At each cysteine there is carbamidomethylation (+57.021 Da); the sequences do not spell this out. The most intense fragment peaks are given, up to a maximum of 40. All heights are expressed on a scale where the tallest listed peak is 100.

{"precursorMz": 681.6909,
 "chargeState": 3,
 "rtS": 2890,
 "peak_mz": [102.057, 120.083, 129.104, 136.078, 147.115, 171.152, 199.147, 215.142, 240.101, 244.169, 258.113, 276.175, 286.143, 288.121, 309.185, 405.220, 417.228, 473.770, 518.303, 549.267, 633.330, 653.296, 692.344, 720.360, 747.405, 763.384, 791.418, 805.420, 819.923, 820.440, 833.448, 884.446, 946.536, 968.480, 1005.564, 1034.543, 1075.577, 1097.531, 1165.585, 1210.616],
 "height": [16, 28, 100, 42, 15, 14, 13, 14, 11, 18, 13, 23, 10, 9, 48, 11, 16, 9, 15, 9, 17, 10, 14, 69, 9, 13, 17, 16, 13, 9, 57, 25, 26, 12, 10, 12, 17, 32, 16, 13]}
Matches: {"FKEISEAYEILSDDQKK": "99%"}
Chemical formula: C91H143N21O32 | Theoretical neutral mass: 2042.0208 Da | Precursor mass error: +14.7 ppm | Bond coverage: 11 of 16 | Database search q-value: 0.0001 | Protein match: Chaperone protein DnaJ (dnaJ, A0A1D2LEQ7) | Position in protein: 46-62 | Residues whose order the peaks leave open: F1-K2, S5-A7, D14-K16
Interpreted peaks:
147.12 y1
633.33 y5
720.36 y6
833.45 y7
417.23 y7(2+)
946.54 y8
473.77 y8(2+)
1075.58 y9
819.92 y14(2+)
884.45 y15(2+)
276.18 b2
405.22 b3
518.30 b4
805.42 b7
968.48 b8
1097.53 b9
549.27 b9(2+)
1210.62 b10
763.38 b13(2+)
129.10 y1-18
288.12 internal SEA
102.06 Imm-E
120.08 Imm-F
136.08 Imm-Y

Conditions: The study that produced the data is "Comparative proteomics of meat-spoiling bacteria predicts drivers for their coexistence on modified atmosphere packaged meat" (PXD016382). Sample conditions: material: bacterial cells; medium: meat simulation medium; time: exponential growth phase. The protein sample was treated with trypsin for digestion. Acquisition details: instrument Q Exactive HF-X, fragmentation HCD.